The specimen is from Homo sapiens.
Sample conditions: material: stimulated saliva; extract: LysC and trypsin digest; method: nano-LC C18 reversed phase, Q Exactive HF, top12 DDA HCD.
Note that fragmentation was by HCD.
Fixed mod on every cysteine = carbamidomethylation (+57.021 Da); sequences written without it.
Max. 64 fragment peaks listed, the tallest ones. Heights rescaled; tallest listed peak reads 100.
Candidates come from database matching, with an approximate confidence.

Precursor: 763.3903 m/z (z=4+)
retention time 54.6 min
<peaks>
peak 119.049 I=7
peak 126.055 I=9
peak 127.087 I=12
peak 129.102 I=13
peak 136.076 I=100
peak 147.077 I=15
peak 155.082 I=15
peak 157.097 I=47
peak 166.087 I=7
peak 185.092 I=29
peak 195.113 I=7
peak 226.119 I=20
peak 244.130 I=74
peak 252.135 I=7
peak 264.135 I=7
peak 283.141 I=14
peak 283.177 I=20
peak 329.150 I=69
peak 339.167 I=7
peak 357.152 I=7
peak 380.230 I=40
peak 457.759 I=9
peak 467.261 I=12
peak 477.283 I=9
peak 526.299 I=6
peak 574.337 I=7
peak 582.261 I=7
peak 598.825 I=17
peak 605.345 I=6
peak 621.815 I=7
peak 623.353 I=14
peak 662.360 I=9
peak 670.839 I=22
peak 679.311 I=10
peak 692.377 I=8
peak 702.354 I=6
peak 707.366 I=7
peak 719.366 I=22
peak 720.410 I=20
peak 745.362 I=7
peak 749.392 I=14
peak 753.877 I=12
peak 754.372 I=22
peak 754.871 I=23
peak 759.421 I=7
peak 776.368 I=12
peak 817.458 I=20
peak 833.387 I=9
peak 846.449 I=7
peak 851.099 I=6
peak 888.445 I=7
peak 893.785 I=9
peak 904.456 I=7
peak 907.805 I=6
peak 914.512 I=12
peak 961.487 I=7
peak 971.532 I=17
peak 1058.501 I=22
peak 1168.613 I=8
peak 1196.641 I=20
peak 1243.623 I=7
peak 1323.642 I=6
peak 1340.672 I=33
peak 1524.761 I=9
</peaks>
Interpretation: SSRSPPGKPQGPPPQGGNQPQGPPPPPGKPQ
Confidence in the match: probable, 90%
Also possible: none
Theoretical neutral mass: 3049.5482 Da
Matched intensity: 36%
Taxon: Homo sapiens
Neutral mass: 3049.532 Da
Residues the ladder does not order: S1-Q19, P20-Q21, P27-G28
Matched peaks: y1+ +Q 147.077, y2+ +P 244.130, y5+ +PGK 526.299, y6+ +P 623.353, y7+ +P 720.410, y8+ +P 817.458, y9+ +P 914.512, y9++ 457.759, y10+ +G 971.532, y12+ +PQ 1196.641, y12++ 598.825, b28+++ 893.785, y2-H2O+ 226.119, internal PPG 252.135, internal PQG 283.141, internal PGK 283.177, internal SPPG 339.167, internal QGGN 357.152, internal PPGK 380.230, internal PPGKP 477.283, internal PPPPGK 574.337, internal PQGGNQ 582.261, internal PPGKPQ 605.345